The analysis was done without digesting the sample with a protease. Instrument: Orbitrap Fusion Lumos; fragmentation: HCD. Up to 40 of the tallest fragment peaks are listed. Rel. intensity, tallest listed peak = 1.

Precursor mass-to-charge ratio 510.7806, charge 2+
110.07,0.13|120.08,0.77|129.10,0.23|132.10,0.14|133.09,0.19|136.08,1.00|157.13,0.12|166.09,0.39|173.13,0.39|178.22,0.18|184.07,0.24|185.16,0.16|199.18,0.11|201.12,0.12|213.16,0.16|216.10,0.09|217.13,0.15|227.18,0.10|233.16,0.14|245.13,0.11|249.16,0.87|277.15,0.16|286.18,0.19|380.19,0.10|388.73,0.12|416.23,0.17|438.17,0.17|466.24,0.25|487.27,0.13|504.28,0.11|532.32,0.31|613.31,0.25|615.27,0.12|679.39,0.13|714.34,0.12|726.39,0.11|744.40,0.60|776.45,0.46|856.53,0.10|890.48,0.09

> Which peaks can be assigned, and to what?
y1+ = 132.10; y3+ = 416.23; y4+ = 487.27; y7+ = 744.40; b2+ = 277.15; y7-H2O+ = 726.39; a2+ = 249.16; internal LS-CO = 173.13; internal LS = 201.12; immonium H = 110.07; immonium F = 120.08; immonium Y = 136.08

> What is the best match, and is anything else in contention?
YLSGIAHFL, very strong, 98%

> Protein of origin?
Mitochondrial-processing peptidase subunit alpha (PMPCA, Q10713), residues 104 to 112.

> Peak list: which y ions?
y1, y3, y4 and y7.

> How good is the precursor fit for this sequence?
Since the calculated m/z is 510.7793, the error works out to +2.6 ppm.